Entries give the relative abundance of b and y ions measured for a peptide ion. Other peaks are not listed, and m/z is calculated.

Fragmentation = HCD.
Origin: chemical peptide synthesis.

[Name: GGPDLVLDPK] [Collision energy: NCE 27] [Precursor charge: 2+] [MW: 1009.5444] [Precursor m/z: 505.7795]
[115.050, 0.02] <b2>
[147.113, 0.03] <y1>
[212.103, 0.03] <b3>
[244.166, 1.00] <y2>
[327.130, 0.11] <b4>
[359.193, 0.10] <y3>
[440.214, 0.14] <b5>
[448.758, 0.64] <y8²⁺>
[472.277, 0.17] <y4>
[477.269, 0.03] <y9²⁺>
[539.282, 0.10] <b6>
[571.345, 0.35] <y5>
[652.366, 0.04] <b7>
[684.429, 0.16] <y6>
[767.393, 0.06] <b8>
[799.456, 0.13] <y7>
[896.509, 0.04] <y8>

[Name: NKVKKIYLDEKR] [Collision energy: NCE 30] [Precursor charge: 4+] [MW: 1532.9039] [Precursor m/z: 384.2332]
[152.111, 0.08] <y2²⁺>
[175.119, 0.60] <y1>
[216.632, 1.00] <y3²⁺>
[243.145, 0.24] <b2>
[274.145, 0.04] <y4²⁺>
[299.705, 0.08] <b5²⁺>
[303.214, 0.56] <y2>
[330.687, 0.16] <y5²⁺>
[342.214, 0.28] <b3>
[398.240, 0.04] <y9³⁺>
[412.219, 0.52] <y6²⁺>
[431.263, 0.20] <y10³⁺>
[432.257, 0.40] <y3>
[437.779, 0.08] <b7²⁺>
[468.761, 0.20] <y7²⁺>
[470.309, 0.08] <b4>
[473.961, 0.28] <y11³⁺>
[532.809, 0.20] <y8²⁺>
[547.283, 0.84] <y4>
[551.835, 0.20] <b9²⁺>
[596.856, 0.16] <y9²⁺>
[660.367, 0.56] <y5>
[711.488, 0.04] <b6>
[823.431, 0.44] <y6>
[936.515, 0.12] <y7>

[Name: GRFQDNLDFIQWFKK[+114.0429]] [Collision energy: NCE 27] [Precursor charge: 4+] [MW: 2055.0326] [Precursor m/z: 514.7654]
[214.130, 0.06] <b2>
[261.156, 0.31] <y1>
[359.667, 0.15] <b6²⁺>
[361.198, 0.06] <b3>
[370.875, 0.05] <y7³⁺>
[389.251, 0.18] <y2>
[416.209, 0.22] <b7²⁺>
[425.732, 0.12] <y5²⁺>
[482.274, 0.20] <y6²⁺>
[489.257, 0.25] <b4>
[536.319, 0.32] <y3>
[555.808, 0.13] <y7²⁺>
[604.284, 0.41] <b5>
[613.322, 0.25] <y8²⁺>
[669.864, 0.08] <y9²⁺>
[718.327, 1.00] <b6>
[722.398, 0.88] <y4>
[831.411, 0.10] <b7>
[850.457, 0.52] <y5>
[946.438, 0.13] <b8>
[963.541, 0.15] <y6>
[1093.506, 0.05] <b9>

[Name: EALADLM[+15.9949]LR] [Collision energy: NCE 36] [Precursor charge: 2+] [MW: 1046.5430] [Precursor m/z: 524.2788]
[175.119, 0.30] <y1>
[201.087, 0.58] <b2>
[274.665, 0.02] <y4²⁺>
[288.203, 0.23] <y2>
[314.171, 0.04] <b3>
[435.238, 0.19] <y3>
[548.323, 0.52] <y4>
[663.349, 0.81] <y5>
[734.387, 1.00] <y6>
[847.471, 0.18] <y7>

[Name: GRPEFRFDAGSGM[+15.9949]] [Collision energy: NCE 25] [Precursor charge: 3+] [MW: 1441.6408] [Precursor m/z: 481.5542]
[166.053, 0.45] <y1>
[214.130, 0.03] <b2>
[223.075, 0.21] <y2>
[310.107, 0.04] <y3>
[372.201, 0.02] <b6²⁺>
[440.225, 0.05] <b4>
[503.249, 0.11] <b8²⁺>
[538.767, 0.09] <b9²⁺>
[567.278, 0.21] <b10²⁺>
[610.794, 0.43] <b11²⁺>
[639.305, 1.00] <b12²⁺>